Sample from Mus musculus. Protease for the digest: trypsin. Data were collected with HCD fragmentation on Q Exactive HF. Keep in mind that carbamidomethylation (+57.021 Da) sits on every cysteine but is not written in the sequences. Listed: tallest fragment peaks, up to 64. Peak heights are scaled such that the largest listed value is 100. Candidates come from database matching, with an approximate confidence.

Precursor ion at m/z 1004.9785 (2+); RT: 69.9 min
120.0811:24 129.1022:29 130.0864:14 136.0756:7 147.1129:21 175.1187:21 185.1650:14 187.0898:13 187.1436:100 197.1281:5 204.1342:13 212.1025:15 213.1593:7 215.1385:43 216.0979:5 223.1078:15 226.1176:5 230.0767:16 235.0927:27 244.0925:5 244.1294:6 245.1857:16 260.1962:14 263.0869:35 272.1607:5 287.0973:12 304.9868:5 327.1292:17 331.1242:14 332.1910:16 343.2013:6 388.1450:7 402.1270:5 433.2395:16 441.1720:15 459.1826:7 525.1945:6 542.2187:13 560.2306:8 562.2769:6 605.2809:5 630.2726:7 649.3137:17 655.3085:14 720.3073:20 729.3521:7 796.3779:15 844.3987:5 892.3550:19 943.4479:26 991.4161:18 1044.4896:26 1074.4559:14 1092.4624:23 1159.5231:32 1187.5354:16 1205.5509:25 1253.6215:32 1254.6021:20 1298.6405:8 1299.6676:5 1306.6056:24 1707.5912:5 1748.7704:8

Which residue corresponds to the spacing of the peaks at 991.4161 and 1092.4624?
Spacing 101.0463 -> threonine (T), residue mass 101.0477.

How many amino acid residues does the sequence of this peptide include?
A total of 19 residues.

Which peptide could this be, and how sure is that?
MMVDKDGDVTITNDGATIL - 0.99

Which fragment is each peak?
235.0927 is a2, 244.0925 is int(DGA), 245.1857 is y2, 263.0869 is b2, 287.0973 is int(NDG), 331.1242 is int(TND), 388.1450 is int(TNDG), 605.2809 is b5, 720.3073 is b6, 892.3550 is b8, 991.4161 is b9, 1074.4559 is b10-H2O, 1092.4624 is b10, 1187.5354 is b11-H2O, 1205.5509 is b11, 1306.6056 is b12

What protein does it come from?
T-complex protein 1 subunit epsilon (Cct5, P80316), residues 60 to 78.

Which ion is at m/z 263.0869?
The ion observed at m/z 263.0869 is b2. It represents the first 2 residues (MM), charge 1+.

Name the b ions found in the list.
b2, b5, b6, b8, b9, b10, b11 and b12.

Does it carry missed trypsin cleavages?
Cleavage was missed after K5, for a total of 1.